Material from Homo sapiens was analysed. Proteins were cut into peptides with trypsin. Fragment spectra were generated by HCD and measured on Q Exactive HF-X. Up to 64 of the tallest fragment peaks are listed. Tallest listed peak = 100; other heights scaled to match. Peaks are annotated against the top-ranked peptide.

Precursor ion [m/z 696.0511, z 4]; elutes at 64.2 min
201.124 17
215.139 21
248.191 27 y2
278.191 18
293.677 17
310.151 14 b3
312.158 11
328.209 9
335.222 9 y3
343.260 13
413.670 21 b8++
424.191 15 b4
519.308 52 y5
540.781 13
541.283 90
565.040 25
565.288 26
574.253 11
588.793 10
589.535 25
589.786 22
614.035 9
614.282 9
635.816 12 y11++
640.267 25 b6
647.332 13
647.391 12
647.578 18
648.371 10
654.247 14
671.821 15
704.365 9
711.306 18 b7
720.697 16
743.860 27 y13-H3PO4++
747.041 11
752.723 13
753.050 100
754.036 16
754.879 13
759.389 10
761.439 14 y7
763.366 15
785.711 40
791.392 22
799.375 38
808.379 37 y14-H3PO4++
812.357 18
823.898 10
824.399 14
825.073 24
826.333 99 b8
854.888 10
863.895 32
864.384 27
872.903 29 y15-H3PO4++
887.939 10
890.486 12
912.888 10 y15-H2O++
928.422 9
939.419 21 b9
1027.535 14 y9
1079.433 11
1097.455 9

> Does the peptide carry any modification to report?
Yes. On the peptide: phosphorylation on S12 and a SILAC label on K24.

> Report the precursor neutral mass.
It is 2780.175 Da, since (m/z − 1.00728) × 4 gives that value.

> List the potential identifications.
1. TAHNSEADLEES[Phospho]FNEHELEPSSPK[Label:2H(4)]	0.99

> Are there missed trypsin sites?
The peptide contains none.

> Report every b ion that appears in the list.
b3, b4, b6, b7, b8 and b9.